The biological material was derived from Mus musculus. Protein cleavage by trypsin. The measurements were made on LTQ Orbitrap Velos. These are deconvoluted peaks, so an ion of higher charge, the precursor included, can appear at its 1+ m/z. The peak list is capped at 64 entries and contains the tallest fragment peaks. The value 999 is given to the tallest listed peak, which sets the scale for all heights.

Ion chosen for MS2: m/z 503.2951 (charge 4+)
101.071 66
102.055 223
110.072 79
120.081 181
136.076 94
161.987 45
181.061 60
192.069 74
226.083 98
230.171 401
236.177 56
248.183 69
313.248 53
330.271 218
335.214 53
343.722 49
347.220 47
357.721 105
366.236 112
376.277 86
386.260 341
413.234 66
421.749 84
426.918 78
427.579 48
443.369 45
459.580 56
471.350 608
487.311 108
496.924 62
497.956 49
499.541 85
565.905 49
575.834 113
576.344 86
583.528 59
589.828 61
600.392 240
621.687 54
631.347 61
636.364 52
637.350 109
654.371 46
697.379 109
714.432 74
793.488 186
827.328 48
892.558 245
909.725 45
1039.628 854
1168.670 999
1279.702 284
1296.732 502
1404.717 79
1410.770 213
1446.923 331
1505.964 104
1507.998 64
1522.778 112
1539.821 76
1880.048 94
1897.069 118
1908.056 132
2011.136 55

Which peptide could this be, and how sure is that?
LK[+229.1629]ENQEFVNFRK[+229.1629]
Confidence in the match: near certain

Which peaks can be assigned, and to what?
101.071,immonium Q
102.055,immonium E
120.081,immonium F
230.171,cleaved tag
236.177,b2++
357.721,b4++
376.277,y1+
413.234,b5-NH3++
421.749,b5++
471.350,b2+
487.311,internal-K[+229.1629]E
575.834,y7-H2O++
600.392,b3+
697.379,y9-NH3++
714.432,b4+
793.488,y4+
892.558,y5+
1039.628,y6+
1168.670,y7+
1279.702,y8-NH3+
1296.732,y8+
1410.770,y9+
1522.778,y10-NH3+
1539.821,y10+
1880.048,y11-NH3+
1897.069,y11+

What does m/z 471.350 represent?
m/z 471.350 is identified as b2+, representing the first 2 residues (LK), charge 1+.

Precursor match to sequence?
Referenced to the computed m/z of 503.2939, the error is +2.4 ppm.

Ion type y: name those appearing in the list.
y1, y4, y5, y6, y7, y8, y9, y10 and y11.